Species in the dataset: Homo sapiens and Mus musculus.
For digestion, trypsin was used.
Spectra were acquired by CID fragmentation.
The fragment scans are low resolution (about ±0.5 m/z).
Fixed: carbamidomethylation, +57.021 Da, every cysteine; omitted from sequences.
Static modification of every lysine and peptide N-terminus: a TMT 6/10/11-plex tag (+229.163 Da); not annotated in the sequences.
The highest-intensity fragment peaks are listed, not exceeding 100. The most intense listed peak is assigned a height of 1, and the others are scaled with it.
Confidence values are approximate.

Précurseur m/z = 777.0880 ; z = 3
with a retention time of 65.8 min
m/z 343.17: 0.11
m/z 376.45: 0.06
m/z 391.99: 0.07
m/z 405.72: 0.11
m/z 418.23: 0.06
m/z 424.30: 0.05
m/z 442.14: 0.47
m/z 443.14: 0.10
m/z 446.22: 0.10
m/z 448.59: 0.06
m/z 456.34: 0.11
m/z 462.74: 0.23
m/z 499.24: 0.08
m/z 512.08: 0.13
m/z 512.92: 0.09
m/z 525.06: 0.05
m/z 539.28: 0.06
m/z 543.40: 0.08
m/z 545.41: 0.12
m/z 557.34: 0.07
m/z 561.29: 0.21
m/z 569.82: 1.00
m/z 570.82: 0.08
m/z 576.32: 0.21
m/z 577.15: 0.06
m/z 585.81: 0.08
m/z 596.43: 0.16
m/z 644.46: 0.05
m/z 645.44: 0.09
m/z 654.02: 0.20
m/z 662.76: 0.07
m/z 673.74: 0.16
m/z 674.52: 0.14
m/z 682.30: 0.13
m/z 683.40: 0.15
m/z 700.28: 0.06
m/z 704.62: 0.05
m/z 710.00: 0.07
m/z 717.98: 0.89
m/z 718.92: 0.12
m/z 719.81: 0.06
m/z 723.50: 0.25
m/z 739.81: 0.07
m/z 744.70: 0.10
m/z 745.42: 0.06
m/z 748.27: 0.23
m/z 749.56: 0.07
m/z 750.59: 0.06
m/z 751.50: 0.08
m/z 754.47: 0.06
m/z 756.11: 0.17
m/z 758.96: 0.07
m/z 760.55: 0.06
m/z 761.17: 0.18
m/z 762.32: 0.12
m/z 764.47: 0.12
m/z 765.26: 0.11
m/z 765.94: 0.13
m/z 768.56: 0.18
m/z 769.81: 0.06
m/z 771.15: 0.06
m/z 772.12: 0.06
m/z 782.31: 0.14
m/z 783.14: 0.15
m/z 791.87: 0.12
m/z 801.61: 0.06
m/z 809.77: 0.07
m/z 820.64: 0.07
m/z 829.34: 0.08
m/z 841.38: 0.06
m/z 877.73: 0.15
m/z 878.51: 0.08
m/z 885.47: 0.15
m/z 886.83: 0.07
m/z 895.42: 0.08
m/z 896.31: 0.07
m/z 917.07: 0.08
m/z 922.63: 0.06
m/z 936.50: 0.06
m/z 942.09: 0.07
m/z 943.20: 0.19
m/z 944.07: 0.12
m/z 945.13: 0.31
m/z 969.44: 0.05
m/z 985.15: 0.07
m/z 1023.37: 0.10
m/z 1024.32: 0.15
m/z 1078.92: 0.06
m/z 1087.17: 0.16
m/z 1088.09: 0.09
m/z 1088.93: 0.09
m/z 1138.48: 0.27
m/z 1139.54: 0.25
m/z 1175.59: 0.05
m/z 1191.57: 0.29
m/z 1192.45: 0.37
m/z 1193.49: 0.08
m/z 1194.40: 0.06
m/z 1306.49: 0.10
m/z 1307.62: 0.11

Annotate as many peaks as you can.
b8++ = 569.82 | b11++ = 717.98 | y4 = 442.14 | y11 = 1191.57 | b8 = 1138.48 | b6++ = 462.74 | y12++ or b10++ = 654.02 | y11++ = 596.43 | y7 = 782.31 | y9++ or b7++ = 512.08 | b4 = 682.30 | b3 = 545.41 | b5++ = 405.72 | y6++ = 343.17 | y9 or b7 = 1023.37 | y4 isotope = 443.14 | y12 or b10 = 1306.49 | y8 = 895.42 | y5 = 557.34 | y14++ = 760.55

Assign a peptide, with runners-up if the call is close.
- TLTHQNVDPAQLPQDPIGR [99%]

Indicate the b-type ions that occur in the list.
b3, b4, b5, b6, b8 and b11.